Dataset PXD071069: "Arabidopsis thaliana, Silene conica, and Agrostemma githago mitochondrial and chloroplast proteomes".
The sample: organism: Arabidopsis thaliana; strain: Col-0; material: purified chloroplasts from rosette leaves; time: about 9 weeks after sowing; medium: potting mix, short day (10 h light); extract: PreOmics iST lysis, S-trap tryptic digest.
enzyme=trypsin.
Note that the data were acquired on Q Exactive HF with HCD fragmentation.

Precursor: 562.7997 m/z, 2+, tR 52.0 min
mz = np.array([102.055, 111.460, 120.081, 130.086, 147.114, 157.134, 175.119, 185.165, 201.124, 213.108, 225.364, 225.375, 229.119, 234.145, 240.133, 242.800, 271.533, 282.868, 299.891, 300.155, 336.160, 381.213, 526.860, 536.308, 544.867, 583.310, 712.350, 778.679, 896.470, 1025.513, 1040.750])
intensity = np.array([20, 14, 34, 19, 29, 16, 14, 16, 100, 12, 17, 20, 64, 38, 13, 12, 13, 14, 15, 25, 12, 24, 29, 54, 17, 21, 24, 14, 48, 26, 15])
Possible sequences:
  VEALETTFSK (0.90)
Mods: none
Chemical formula: C50H81N11O18
Precursor error: +7.8 ppm
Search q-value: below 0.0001
Fragment matches: immonium E = 102.055, immonium F = 120.081, y1-17 = 130.086, y1 = 147.114, a2 = 201.124, b2 = 229.119, y2 = 234.145, b3 = 300.155, y3 = 381.213, y5 = 583.310, y6 = 712.350, y8 = 896.470, y9 = 1025.513